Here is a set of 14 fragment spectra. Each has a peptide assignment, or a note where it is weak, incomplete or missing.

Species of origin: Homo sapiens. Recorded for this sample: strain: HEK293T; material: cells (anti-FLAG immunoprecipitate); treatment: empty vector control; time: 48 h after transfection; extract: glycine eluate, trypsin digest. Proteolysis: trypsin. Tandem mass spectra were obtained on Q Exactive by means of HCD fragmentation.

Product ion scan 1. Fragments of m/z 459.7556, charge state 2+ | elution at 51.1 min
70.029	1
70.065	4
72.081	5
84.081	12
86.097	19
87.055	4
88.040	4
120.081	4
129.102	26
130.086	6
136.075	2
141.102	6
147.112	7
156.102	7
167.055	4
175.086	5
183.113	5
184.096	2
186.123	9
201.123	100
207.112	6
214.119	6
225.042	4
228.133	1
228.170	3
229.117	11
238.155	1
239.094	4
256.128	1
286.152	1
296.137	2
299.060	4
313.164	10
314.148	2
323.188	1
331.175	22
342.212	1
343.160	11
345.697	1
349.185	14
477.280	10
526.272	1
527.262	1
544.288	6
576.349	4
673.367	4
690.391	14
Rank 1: DINVKW(+15.99)K
How sure: highly likely, 90%
Modified residues: oxidation on W6
Chemical formula: C42H67N11O12
Share of listed intensity explained: 79%
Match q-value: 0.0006
Fragment ions: y1 = 147.112 | y2 = 349.185 | y3 = 477.280 | y4 = 576.349 | y5 = 690.391 | y5++ = 345.697 | b2 = 229.117 | b3 = 343.160 | y1-H2O = 129.102 | y1-NH3 = 130.086 | y2-H2O = 331.175 | y5-NH3 = 673.367 | a1 = 88.040 | a2 = 201.123 | int. NV-CO = 186.123 | int. NV = 214.119 | int. IN = 228.133 | int. VK = 228.170 | int. NVK = 342.212 | int. NVKW(+15.99) = 544.288 | imm V = 72.081 | imm K-NH3 = 84.081 | imm L/I = 86.097 | imm N = 87.055

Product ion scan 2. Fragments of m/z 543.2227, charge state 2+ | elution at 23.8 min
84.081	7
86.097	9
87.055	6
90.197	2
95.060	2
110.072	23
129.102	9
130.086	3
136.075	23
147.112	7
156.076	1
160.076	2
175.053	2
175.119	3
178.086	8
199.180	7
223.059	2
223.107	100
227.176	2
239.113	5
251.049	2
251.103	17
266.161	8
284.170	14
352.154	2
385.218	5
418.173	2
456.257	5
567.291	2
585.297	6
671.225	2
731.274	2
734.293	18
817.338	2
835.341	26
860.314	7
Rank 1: SYTC(+45.99)EATHK
How sure: almost certain, 99%
Modified residues: methylthio (MMTS) blocking on C4
Chemical formula: C44H68N12O16S2
Share of listed intensity explained: 83%
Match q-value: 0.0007
Fragment ions: y1 = 147.112 | y2 = 284.170 | y3 = 385.218 | y4 = 456.257 | y5 = 585.297 | y6 = 734.293 | y7 = 835.341 | y7++ = 418.173 | b2 = 251.103 | y1-H2O = 129.102 | y1-NH3 = 130.086 | y2-H2O = 266.161 | y5-H2O = 567.291 | y7-H2O = 817.338 | a2 = 223.107 | int. TH = 239.113 | int. TC(+45.99) = 251.049 | imm K-NH3 = 84.081 | imm H = 110.072 | imm Y = 136.075

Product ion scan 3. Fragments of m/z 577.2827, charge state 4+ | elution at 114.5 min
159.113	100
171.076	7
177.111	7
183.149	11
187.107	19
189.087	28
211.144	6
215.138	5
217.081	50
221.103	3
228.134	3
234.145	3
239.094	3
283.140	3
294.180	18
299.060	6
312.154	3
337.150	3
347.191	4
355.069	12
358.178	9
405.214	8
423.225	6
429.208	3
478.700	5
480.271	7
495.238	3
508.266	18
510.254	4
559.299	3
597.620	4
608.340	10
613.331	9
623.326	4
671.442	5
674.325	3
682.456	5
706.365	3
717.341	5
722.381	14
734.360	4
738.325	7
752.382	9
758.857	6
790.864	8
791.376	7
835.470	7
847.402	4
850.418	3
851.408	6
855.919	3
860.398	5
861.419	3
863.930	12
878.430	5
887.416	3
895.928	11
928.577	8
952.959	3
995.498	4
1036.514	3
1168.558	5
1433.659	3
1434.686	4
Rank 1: SVSELPIM(+15.99)HQDW(+31.99)LNGKEFK
How sure: highly likely, 90%
Modified residues: oxidation on M8 and dioxidation on W12
Chemical formula: C102H156N26O33S
Share of listed intensity explained: 66%
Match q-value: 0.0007
Fragment ions: y2 = 294.180 | y3 = 423.225 | y5 = 608.340 | y6 = 722.381 | y7 = 835.470 | y9 = 1168.558 | y11 = 1433.659 | y11++ = 717.341 | y12++ = 790.864 | y13++ = 847.402 | y14++ = 895.928 | y14+++ = 597.620 | b2 = 187.107 | y3-H2O = 405.214 | y8-NH3 = 1036.514 | y12-CH4SO++ = 758.857 | y14-CH4SO++ = 863.930 | y14-NH3++ = 887.416 | a2 = 159.113 | int. LP-CO = 183.149 | int. SE-CO = 189.087 | int. LP = 211.144 | int. SE = 217.081 | int. LN = 228.134 | int. PIM(+15.99) = 358.178 | int. NGKE = 429.208 | int. PIM(+15.99)H = 495.238 | int. PIM(+15.99)HQD = 738.325

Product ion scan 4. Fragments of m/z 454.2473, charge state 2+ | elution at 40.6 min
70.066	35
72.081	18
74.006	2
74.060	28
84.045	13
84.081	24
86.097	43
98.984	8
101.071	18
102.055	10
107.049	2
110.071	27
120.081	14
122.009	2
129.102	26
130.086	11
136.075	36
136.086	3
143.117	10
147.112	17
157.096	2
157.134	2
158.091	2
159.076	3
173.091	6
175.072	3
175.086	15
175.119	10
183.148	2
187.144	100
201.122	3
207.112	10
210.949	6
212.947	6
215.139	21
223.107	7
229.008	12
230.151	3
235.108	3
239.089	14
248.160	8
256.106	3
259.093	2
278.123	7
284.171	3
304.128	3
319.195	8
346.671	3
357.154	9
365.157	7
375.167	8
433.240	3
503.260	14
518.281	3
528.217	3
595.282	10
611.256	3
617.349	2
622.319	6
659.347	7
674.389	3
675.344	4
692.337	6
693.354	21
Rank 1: TLATW(+15.99)ATK
How sure: more likely than not, 75%
Fragment ions: y1 = 147.112 | y2 = 248.160 | y3 = 319.195 | y5 = 622.319 | y6 = 693.354 | b2 = 215.139 | y1-H2O = 129.102 | y1-NH3 = 130.086 | y2-H2O = 230.151 | y4-H2O = 503.260 | y6-H2O = 675.344 | a1 = 74.060 | a2 = 187.144 | int. ATW(+15.99)-H2O = 357.154 | int. ATW(+15.99) = 375.167 | imm K-NH3 = 84.081 | imm L/I = 86.097

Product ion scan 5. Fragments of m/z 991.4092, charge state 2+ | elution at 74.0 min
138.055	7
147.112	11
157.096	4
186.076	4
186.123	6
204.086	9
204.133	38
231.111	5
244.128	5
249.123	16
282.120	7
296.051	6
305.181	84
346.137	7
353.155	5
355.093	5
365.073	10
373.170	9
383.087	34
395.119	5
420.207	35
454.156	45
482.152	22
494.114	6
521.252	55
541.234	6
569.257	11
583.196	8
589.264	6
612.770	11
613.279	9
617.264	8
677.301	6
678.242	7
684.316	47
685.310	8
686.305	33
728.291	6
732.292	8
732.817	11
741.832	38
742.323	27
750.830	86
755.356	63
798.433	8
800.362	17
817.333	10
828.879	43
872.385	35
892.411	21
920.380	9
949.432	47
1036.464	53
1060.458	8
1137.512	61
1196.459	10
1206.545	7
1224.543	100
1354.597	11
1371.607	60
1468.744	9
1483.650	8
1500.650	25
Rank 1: SC(+45.99)SGVEFSTSGHAYTDTGK selected as M+2
How sure: almost certain, 99%
Modified residues: methylthio (MMTS) blocking on C2
Chemical formula: C81H122N22O32S2
Share of listed intensity explained: 76%
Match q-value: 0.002
Fragment ions: y1 = 147.112 | y2 = 204.133 | y3 = 305.181 | y4 = 420.207 | y5 = 521.252 | y6 = 684.316 | y7 = 755.356 | y8 = 892.411 | y9 = 949.432 | y10 = 1036.464 | y11 = 1137.512 | y11++ = 569.257 | y12 = 1224.543 | y12++ = 612.770 | y13 = 1371.607 | y13++ = 686.305 | y14 = 1500.650 | y14++ = 750.830 | y15++ = 800.362 | y16++ = 828.879 | y17++ = 872.385 | y2-H2O = 186.123 | y13-NH3 = 1354.597 | y13-H2O++ = 677.301 | y14-H2O++ = 741.832 | y14-NH3++ = 742.323 | int. GV = 157.096 | int. SGV = 244.128 | int. SGH = 282.120 | int. SGHA = 353.155 | int. SGVE = 373.170

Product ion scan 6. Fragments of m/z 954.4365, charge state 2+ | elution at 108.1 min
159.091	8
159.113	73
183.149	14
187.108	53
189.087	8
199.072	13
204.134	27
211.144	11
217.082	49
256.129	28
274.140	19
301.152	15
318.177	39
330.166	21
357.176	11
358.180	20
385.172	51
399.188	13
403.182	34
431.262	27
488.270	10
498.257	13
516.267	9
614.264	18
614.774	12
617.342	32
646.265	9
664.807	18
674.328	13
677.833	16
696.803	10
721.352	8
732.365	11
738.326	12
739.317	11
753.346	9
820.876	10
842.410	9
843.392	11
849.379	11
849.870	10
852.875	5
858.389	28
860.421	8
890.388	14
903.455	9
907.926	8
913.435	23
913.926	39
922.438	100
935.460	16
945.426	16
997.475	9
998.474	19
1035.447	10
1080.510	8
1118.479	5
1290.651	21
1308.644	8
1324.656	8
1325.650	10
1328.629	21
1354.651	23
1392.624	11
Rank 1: not identified

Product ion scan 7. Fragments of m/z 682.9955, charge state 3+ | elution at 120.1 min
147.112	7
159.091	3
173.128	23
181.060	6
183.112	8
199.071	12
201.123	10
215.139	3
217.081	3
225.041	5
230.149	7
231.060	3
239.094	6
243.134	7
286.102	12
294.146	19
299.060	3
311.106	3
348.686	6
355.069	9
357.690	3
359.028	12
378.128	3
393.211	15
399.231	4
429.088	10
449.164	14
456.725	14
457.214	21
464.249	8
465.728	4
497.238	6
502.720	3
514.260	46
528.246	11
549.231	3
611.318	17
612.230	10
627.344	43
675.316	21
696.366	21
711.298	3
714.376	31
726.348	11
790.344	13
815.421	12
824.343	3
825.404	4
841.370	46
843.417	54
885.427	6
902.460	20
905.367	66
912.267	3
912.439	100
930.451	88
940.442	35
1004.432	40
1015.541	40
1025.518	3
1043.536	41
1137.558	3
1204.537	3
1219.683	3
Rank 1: RLEDLSESIVN(+0.98)DFAYM(+15.99)K
How sure: almost certain, 99%
Modified residues: deamidation on N11 and oxidation on M16
Chemical formula: C89H139N21O32S
Share of listed intensity explained: 90%
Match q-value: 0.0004
Fragment ions: y1 = 147.112 | y2 = 294.146 | y3 = 457.214 | y4 = 528.246 | y5 = 675.316 | y6 = 790.344 | y7 = 905.367 | y8 = 1004.432 | y8++ = 502.720 | y10 = 1204.537 | b3 = 399.231 | b4 = 514.260 | b5 = 627.344 | b6 = 714.376 | b6++ = 357.690 | b7 = 843.417 | b8 = 930.451 | b8++ = 465.728 | b9 = 1043.536 | y2-CH4SO = 230.149 | y3-CH4SO = 393.211 | y4-CH4SO = 464.249 | y5-CH4SO = 611.318 | y6-CH4SO = 726.348 | y7-CH4SO = 841.370 | y8-CH4SO = 940.442 | b4-NH3 = 497.238 | b6-H2O = 696.366 | b6-H2O++ = 348.686 | b7-H2O = 825.404 | b8-H2O = 912.439 | b8-H2O++ = 456.725 | b9-H2O = 1025.518 | a7 = 815.421 | a8 = 902.460 | a9 = 1015.541 | int. LS-CO = 173.128 | int. LS-H2O = 183.112 | int. SE-H2O = 199.071 | int. LS = 201.123 | int. LE-CO = 215.139 | int. SE = 217.081 | int. N(+0.98)D = 231.060 | int. LE = 243.134 | int. YM(+15.99) = 311.106 | int. N(+0.98)DF = 378.128 | int. N(+0.98)DFA = 449.164

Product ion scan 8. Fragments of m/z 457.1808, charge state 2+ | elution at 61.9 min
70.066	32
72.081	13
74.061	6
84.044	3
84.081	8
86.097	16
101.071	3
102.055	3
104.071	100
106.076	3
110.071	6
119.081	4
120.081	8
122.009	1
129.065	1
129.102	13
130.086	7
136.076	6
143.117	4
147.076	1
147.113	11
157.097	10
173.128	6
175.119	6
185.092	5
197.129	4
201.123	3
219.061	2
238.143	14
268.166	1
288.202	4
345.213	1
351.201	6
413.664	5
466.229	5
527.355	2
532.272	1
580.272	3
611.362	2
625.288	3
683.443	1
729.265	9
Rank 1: SPC(+45.99)NN(+0.98)GFK
How sure: almost certain, 98%
Modified residues: methylthio (MMTS) blocking on C3 and deamidation on N5
Chemical formula: C37H56N10O13S2
Share of listed intensity explained: 35%
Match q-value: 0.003
Fragment ions: y1 = 147.113 | y3 = 351.201 | y4 = 466.229 | y5 = 580.272 | y6 = 729.265 | y7++ = 413.664 | b2 = 185.092 | y1-H2O = 129.102 | y1-NH3 = 130.086 | a2 = 157.097 | imm P = 70.066 | imm K-NH3 = 84.081 | imm F = 120.081

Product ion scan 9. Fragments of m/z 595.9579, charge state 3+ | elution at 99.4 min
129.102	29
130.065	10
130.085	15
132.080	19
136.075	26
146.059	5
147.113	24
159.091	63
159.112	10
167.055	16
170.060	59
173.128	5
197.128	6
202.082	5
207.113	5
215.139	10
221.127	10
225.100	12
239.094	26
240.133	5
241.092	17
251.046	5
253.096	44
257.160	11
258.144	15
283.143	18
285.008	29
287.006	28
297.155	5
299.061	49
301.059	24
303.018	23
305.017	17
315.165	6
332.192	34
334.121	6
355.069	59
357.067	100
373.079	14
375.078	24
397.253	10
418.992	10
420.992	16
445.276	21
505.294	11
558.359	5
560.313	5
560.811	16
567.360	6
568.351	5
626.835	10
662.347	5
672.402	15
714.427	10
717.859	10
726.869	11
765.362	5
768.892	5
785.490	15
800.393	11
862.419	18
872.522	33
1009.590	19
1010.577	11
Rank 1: WM(+15.99)EAN(+0.98)QHSLNILGQK
How sure: more likely than not, 80%
Alternative assignments: WM(+15.99)EANQ(+0.98)HSLNILGQK - less likely, 15%
The fragments leave the site open.
Fragment ions (top candidate): y1 = 147.113 | y3 = 332.192 | y4 = 445.276 | y5 = 558.359 | y6 = 672.402 | y7 = 785.490 | y8 = 872.522 | y9 = 1009.590 | y9++ = 505.294 | y11++ = 626.835 | y12++ = 662.347 | y13++ = 726.869 | y14++ = 800.393 | b2 = 334.121 | y1-H2O = 129.102 | y1-NH3 = 130.085 | y2-H2O = 257.160 | y2-NH3 = 258.144 | y3-NH3 = 315.165 | y10-H2O++ = 560.313 | y10-NH3++ = 560.811 | y13-H2O++ = 717.859 | imm W = 159.091

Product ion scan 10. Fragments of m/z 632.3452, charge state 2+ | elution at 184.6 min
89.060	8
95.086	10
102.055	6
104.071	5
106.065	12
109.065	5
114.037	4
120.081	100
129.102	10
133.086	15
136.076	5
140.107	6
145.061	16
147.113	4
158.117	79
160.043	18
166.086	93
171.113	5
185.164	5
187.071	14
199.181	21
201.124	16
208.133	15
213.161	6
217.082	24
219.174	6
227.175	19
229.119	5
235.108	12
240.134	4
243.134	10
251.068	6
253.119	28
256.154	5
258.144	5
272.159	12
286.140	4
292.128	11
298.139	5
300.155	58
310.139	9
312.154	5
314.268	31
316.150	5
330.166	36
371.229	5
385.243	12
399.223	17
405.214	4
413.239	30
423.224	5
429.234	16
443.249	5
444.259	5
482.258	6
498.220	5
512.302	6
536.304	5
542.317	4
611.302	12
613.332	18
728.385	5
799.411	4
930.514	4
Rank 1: ADIIVSELLGSF
How sure: almost certain, 99%
Modified residues: none
Chemical formula: C58H94N12O19
Share of listed intensity explained: 66%
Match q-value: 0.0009
Fragment ions: y1 = 166.086 | y2 = 253.119 | y3 = 310.139 | y4 = 423.224 | y5 = 536.304 | b2 = 187.071 | b3 = 300.155 | b4 = 413.239 | b5 = 512.302 | b7 = 728.385 | y2-H2O = 235.108 | y3-H2O = 292.128 | y4-H2O = 405.214 | a3 = 272.159 | a4 = 385.243 | int. GS = 145.061 | int. LG = 171.113 | int. IV-CO = 185.164 | int. II-CO = 199.181 | int. DI-CO = 201.124 | int. IV = 213.161 | int. SE = 217.082 | int. II = 227.175 | int. DI = 229.119 | int. LGS-H2O = 240.134 | int. EL = 243.134 | int. LGS = 258.144 | int. VSE-H2O = 298.139 | int. SEL-H2O = 312.154 | int. VSE = 316.150 | int. SEL = 330.166 | int. LLGS = 371.229 | int. IVSE = 429.234 | int. SELL = 443.249 | imm E = 102.055 | imm F = 120.081

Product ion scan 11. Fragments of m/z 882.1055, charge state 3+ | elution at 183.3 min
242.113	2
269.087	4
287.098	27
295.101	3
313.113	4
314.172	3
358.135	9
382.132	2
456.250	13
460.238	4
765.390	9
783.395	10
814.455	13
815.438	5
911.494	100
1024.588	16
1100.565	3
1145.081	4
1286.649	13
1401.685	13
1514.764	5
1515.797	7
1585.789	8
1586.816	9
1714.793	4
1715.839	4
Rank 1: DGNASGTTLLEALDC(+45.99)ILPPTRPTDK
How sure: highly likely, 90%
Modified residues: methylthio (MMTS) blocking on C15
Chemical formula: C111H186N30O40S2
Share of listed intensity explained: 74%
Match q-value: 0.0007
Fragment ions: y4 = 460.238 | y8 = 911.494 | y8++ = 456.250 | y9 = 1024.588 | y11 = 1286.649 | y12 = 1401.685 | y13 = 1514.764 | y14 = 1585.789 | y20++ = 1100.565 | b3 = 287.098 | b4 = 358.135 | b3-H2O = 269.087 | int. LEA = 314.172

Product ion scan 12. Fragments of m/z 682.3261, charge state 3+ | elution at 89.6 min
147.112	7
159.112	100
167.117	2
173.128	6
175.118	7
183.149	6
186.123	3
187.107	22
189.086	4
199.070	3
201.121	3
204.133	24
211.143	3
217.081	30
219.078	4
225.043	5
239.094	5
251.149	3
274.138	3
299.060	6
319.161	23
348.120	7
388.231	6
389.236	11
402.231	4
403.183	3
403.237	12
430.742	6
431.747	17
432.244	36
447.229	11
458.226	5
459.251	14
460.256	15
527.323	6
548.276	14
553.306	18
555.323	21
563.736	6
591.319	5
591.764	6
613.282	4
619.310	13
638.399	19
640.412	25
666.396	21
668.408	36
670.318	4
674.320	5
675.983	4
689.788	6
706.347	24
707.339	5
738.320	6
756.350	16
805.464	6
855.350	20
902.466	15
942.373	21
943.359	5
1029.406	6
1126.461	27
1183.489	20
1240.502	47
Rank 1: RVLGQ(+0.98)LHGGPSSC(+45.99)SATGTNR
How sure: highly likely, 90%
Modified residues: deamidation on Q5 and methylthio (MMTS) blocking on C13
Chemical formula: C81H137N29O29S2
Share of listed intensity explained: 42%
Fragment ions: y1 = 175.118 | y4 = 447.229 | y5 = 548.276 | y6 = 619.310 | y7 = 706.347 | y8 = 855.350 | y9 = 942.373 | y10 = 1029.406 | y11 = 1126.461 | y11++ = 563.736 | y12 = 1183.489 | y13 = 1240.502 | b5 = 555.323 | b6 = 668.408 | b7 = 805.464 | b7++ = 403.237 | b8++ = 431.747 | b9++ = 460.256 | b13++ = 670.318 | a6 = 640.412

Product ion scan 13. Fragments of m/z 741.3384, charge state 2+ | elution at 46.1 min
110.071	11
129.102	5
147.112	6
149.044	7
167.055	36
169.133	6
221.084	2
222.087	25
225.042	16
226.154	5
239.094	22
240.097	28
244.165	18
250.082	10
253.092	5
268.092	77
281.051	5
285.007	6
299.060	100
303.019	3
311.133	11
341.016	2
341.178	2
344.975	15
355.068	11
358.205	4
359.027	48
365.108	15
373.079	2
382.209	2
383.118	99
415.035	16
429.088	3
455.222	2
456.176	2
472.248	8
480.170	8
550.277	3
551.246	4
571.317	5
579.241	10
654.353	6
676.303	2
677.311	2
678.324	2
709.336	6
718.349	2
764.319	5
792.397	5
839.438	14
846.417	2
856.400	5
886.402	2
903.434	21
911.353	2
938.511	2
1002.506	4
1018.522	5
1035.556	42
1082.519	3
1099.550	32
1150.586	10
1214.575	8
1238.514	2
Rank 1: unknown

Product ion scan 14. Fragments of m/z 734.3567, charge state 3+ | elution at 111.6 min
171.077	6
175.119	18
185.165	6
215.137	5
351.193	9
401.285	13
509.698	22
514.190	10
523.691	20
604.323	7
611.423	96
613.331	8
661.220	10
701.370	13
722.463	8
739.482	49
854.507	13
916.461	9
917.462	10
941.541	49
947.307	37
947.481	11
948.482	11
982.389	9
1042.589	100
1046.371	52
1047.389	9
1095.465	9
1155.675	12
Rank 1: C(+45.99)NLHM(+15.99)N(+0.98)GNVITSDQPILLR
How sure: more likely than not, 70%
Alternative assignments: C(+45.99)NLHM(+15.99)NGN(+0.98)VITSDQPILLR - less likely, 20%
Fragment ions (top candidate): y1 = 175.119 | y3 = 401.285 | y5 = 611.423 | y6 = 739.482 | y7 = 854.507 | y8 = 941.541 | y9 = 1042.589 | y10 = 1155.675 | b4 = 514.190 | b5 = 661.220 | b8 = 947.307 | b9 = 1046.371 | b9++ = 523.691 | y6-NH3 = 722.463 | b9-CH4SO = 982.389 | b10-CH4SO = 1095.465 | int. IT = 215.137